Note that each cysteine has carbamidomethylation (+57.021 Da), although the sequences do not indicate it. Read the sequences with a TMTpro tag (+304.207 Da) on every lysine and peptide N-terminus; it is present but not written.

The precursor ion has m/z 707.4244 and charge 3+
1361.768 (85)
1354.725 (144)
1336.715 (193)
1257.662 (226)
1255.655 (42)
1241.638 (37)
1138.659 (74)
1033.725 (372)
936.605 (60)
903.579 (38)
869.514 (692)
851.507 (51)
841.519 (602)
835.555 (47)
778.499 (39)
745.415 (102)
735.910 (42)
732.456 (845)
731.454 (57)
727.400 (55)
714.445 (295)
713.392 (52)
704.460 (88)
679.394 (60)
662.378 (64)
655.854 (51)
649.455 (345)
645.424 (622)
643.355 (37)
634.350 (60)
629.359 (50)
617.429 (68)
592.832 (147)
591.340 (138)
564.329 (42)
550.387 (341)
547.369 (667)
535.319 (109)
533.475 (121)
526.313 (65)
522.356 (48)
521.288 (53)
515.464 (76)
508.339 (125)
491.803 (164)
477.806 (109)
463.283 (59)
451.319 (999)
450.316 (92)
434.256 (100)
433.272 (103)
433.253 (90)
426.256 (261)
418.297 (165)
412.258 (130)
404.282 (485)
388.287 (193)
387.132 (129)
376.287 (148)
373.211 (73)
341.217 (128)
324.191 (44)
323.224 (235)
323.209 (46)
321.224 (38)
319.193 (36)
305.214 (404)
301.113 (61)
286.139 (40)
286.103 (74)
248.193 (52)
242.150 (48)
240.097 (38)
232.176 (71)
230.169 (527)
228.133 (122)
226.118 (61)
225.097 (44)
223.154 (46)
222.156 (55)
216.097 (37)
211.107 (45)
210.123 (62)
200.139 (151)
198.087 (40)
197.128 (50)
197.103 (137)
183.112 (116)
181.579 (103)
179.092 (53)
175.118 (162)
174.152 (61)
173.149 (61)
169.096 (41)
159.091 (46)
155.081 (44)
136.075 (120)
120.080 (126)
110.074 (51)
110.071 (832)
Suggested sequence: VLQSHISDTSVVVK, high, 99%
Mods: only the fixed ones | Elemental formula: C82[13C]14H164N20[15N]4O28 | Calculated monoisotopic mass: 2119.2498 Da | Mass error: +0.7 ppm | Share of listed intensity explained: 54% | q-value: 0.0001 | Residues the ladder does not order: L2-Q3, S10-V11
Peak assignments:
451.319 → y1
550.387 → y2
649.455 → y3
835.555 → y5
936.605 → y6
526.313 → y7 2+
1138.659 → y8
404.282 → b1
645.424 → b3
732.456 → b4
869.514 → b5
491.803 → b6 2+
535.319 → b7 2+
592.832 → b8 2+
643.355 → b9 2+
714.445 → b4-H2O
851.507 → b5-H2O
426.256 → b5-H2O 2+
634.350 → b9-H2O 2+
1354.725 → b10-H2O
727.400 → b11-H2O 2+
376.287 → a1
617.429 → a3
704.460 → a4
841.519 → a5
197.103 → int. SH-CO
198.087 → int. QS-H2O
216.097 → int. QS
225.097 → int. SH
242.150 → int. LQ
110.071 → H immonium
305.214 → intact tag

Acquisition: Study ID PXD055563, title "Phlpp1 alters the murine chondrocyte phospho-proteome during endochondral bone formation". The sample under study is from Mus musculus. The sample: material: chondrocytes; extract: total protein (unenriched); fraction: 11. Enzyme used for proteolysis: trypsin. Mass spectrometer: Orbitrap Fusion Lumos.